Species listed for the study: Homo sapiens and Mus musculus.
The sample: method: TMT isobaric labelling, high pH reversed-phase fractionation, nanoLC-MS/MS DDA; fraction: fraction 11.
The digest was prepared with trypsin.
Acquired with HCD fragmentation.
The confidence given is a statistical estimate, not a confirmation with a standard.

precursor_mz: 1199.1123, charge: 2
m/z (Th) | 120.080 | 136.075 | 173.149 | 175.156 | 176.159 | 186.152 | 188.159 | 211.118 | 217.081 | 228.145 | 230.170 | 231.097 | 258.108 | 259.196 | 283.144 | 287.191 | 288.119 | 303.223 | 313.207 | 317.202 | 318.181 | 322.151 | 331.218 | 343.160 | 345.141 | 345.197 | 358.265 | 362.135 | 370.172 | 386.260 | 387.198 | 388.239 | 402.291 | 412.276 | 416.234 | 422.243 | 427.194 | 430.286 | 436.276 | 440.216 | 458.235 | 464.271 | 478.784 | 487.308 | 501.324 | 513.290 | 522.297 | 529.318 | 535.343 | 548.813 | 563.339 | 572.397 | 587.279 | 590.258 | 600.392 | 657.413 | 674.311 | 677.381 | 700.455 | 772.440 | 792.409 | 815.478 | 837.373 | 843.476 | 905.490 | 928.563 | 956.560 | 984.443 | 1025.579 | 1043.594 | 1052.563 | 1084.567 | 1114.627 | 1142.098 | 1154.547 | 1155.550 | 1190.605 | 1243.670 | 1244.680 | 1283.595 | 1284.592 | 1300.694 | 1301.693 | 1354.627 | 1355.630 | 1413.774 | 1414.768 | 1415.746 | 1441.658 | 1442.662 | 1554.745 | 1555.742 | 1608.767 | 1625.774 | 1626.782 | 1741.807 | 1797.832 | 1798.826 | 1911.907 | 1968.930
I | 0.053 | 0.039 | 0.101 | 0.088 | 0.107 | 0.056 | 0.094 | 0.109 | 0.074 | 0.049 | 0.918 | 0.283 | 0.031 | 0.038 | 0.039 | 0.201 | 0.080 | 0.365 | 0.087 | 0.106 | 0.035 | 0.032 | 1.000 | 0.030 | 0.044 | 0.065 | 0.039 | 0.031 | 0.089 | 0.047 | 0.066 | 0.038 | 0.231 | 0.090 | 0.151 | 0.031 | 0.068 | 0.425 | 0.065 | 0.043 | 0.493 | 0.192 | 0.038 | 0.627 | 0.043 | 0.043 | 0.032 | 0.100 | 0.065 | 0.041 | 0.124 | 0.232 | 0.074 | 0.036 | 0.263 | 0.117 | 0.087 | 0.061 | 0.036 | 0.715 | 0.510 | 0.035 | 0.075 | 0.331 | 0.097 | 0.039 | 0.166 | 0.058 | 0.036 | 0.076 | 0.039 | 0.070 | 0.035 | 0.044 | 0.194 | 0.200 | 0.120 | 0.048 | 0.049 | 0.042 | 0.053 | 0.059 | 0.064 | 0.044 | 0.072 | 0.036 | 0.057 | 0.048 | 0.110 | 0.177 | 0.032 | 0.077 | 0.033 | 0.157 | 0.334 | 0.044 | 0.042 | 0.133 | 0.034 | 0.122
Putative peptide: (tmt)-TVGLGDAISAEGLFYSEARPD
Match confidence: 99%
Modifications: a TMT 6/10/11-plex tag on the N-terminus | Calculated monoisotopic mass: 2396.2063 Da | Precursor error: +1.6 ppm | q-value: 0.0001 | Protein match: ADP-dependent glucokinase (Adpgk, Q8VDL4) | Organism: Mus musculus | Neutral mass: 2396.210 Da
Peaks accounted for:
120.080 imm. F
136.075 imm. Y
217.081 SE internal
228.145 AR internal
230.170 cleaved tag
231.097 y2
258.108 AEG internal
288.119 SAE internal
303.223 a1
318.181 GLF internal
331.218 b1
343.160 GLGD internal
345.141 SAEG internal
370.172 y3-NH3
387.198 y3
402.291 a2
412.276 b2-H2O
430.286 b2
458.235 y4
487.308 b3
572.397 a4
587.279 y5
600.392 b4
657.413 b5
674.311 y6
772.440 b6
815.478 a7
837.373 y7
843.476 b7
928.563 a8
956.560 b8
984.443 y8
1025.579 b9-H2O
1043.594 b9
1114.627 b10
1154.547 y10
1155.550 y10 iso1
1190.605 precursor-NH3++
1243.670 b11
1244.680 b11 iso1
1283.595 y11
1284.592 y11 iso1
1300.694 b12
1301.693 b12 iso1
1354.627 y12
1355.630 y12 iso1
1413.774 b13
1414.768 b13 iso1
1441.658 y13
1442.662 y13 iso1
1554.745 y14
1608.767 y15-NH3
1625.774 y15
1797.832 y17